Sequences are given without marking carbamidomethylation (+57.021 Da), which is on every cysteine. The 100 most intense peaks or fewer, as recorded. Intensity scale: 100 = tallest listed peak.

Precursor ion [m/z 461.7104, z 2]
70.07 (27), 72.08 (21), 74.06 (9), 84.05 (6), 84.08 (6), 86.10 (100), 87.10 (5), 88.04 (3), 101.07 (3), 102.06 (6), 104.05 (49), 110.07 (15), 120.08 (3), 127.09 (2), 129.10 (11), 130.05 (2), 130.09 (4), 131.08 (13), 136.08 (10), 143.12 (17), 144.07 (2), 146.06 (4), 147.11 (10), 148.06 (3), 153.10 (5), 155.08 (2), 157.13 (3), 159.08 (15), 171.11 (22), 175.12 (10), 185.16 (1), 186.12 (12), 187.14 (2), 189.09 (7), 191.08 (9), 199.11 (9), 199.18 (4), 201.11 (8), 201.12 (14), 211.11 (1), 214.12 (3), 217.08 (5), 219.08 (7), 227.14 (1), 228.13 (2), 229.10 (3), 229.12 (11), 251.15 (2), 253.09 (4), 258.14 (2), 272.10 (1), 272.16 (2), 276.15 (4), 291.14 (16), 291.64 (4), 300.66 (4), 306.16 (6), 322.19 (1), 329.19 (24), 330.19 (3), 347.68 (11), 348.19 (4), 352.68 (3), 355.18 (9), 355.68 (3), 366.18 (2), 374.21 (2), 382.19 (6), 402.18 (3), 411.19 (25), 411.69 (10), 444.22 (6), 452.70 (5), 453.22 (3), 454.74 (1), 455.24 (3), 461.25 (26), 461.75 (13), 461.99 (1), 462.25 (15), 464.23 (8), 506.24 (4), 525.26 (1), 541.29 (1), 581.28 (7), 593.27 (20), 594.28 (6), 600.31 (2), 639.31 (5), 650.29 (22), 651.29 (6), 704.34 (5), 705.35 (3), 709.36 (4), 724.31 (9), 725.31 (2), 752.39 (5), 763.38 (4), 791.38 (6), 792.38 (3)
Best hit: TPMSAEMR
Confidence in the match: 98%
Formula: C36H63N11O13S2
Calculated mass: 921.4048 Da
Mass error: +1.5 ppm
Cleavages seen: 6 of 7
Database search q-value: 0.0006
Protein match: Pannexin-1 (PANX1, Q96RD7)
Location: 382-389
Neutral mass: 921.406 Da
Order not fixed by the main ion series: A5-E6
Marked peaks: 70.07 = immonium P; 74.06 = a1; 84.05 = immonium E-H2O; 102.06 = immonium E; 104.05 = immonium M; 171.11 = a2; 175.12 = y1; 199.11 = b2; 306.16 = y2; 402.18 = y7-H2O++; 411.19 = y7++; 411.69 = y7++ 13C; 452.70 = p-H2O++; 506.24 = y4; 593.27 = y5; 724.31 = y6
Likely interfering peptide: SAIGEGMTR/2 at m/z 461.23, with 159.08 = b2; 272.16 = b3; 464.23 = y4; 650.29 = y6; 763.38 = y7

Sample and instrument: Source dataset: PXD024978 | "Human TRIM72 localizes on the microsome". The sample originates from Homo sapiens. The protease used was trypsin. Recorded with HCD fragmentation (instrument: Q Exactive).